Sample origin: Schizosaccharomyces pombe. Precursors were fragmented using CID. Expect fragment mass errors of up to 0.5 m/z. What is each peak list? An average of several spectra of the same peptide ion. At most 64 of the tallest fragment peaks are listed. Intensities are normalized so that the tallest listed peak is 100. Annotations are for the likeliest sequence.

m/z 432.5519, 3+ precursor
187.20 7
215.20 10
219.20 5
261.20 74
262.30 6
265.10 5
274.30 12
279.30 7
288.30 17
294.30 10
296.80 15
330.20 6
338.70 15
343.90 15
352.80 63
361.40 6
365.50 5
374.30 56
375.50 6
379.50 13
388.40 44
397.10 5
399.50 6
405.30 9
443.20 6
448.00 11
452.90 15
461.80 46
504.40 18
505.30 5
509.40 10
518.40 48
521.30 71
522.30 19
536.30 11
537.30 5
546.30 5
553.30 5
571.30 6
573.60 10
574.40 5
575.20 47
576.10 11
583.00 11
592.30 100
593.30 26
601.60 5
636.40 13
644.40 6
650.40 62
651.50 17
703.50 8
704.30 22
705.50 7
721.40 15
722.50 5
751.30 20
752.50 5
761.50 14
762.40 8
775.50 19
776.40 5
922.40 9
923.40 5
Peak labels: 187.20 is y2-NH3 | 261.20 is y3 | 288.30 is b2 or b5²⁺ | 296.80 is y6²⁺ | 343.90 is b6-H2O²⁺ | 352.80 is b6²⁺ | 361.40 is y7²⁺ | 374.30 is y4 | 388.40 is b7²⁺ | 452.90 is b8-H2O²⁺ | 461.80 is b8²⁺ | 504.40 is b4 or y5-NH3 | 509.40 is b9-H2O²⁺ | 518.40 is b9²⁺ | 521.30 is y5 | 522.30 is y5 iso1 | 575.20 is b5 or b11²⁺ | 583.00 is y11²⁺ | 592.30 is y6 | 593.30 is y6 iso1 | 704.30 is b6 | 721.40 is y7 | 722.50 is y7 iso1 | 775.50 is b7 | 776.40 is b7 iso1 | 922.40 is b8 | 923.40 is b8 iso1
Peptide call: MRESAEAFLGGK, near certain, 99%
Calculated mass: 1294.6340 Da